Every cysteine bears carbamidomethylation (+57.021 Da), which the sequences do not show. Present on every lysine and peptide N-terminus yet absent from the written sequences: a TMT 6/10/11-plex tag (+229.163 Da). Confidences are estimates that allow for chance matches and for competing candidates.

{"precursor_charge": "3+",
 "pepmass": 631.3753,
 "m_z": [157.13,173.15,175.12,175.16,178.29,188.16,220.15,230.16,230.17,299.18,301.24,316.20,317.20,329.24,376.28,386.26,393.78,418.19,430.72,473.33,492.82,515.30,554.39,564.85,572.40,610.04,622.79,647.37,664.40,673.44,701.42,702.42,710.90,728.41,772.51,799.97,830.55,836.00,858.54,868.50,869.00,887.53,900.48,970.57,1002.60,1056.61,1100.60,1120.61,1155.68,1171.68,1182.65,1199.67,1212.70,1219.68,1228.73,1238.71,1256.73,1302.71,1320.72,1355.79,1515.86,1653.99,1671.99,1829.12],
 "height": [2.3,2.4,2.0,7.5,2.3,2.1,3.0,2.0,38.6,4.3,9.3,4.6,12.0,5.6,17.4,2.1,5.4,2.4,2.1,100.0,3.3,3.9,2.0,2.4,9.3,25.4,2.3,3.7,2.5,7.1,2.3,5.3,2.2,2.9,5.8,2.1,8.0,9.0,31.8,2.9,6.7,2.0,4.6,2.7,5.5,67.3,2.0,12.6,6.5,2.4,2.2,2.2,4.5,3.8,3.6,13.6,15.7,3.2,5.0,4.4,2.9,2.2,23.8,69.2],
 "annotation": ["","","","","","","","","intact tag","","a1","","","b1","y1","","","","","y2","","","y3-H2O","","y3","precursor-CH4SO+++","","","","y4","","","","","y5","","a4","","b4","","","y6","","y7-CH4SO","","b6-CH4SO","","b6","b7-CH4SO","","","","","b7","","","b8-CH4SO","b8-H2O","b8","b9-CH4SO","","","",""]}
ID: VKGDM(+15.99)DVTVPK
Assignment confidence: firm
Modifications: oxidation on M5
Chemical formula: C75[13C]12H149N16[15N]3O24S
Theoretical neutral mass: 1891.1057 Da
Mass error: -0.9 ppm
Share of listed intensity explained: 61%
Bonds covered: 8 of 10
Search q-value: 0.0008
From protein: AHNAK nucleoprotein (Ahnak, E9Q616)

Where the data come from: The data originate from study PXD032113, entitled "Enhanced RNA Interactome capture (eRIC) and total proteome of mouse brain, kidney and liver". The biological source of the sample is Mus musculus. Sample conditions: strain: C57BL/6J; genotype: wild type. Enzyme: trypsin. The data come from Orbitrap Fusion Lumos.